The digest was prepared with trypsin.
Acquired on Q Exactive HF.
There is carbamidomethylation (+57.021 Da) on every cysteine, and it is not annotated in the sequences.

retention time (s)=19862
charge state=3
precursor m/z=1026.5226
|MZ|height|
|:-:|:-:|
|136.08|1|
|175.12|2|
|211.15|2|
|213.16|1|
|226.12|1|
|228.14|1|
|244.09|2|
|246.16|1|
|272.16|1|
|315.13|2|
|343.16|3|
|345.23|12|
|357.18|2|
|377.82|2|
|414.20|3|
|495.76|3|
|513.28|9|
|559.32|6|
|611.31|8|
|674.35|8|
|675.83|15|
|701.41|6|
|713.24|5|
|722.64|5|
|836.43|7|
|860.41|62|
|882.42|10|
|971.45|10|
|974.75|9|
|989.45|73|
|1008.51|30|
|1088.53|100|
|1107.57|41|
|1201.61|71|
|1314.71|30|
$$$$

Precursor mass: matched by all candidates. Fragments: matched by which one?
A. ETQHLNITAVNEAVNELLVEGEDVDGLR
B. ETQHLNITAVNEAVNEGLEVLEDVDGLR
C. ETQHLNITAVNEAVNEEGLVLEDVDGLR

A.

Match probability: 99%
Peak annotations: y1+ = 175.12; internal LV = 213.16; internal LN = 228.14; internal NE = 244.09; internal TAV = 272.16; internal NEA = 315.13; internal VNE = 343.16; y3+ = 345.23; internal NEL = 357.18; internal AVNE = 414.20; b9-H2O++ = 495.76; y5+ = 559.32; b11++ = 611.31; y6+ = 674.35; b12++ = 675.83; b7+ = 836.43; y8+ = 860.41; b16++ = 882.42; y9-H2O+ = 971.45; y9+ = 989.45; b9+ = 1008.51; y10+ = 1088.53; b10+ = 1107.57; y11+ = 1201.61; y12+ = 1314.71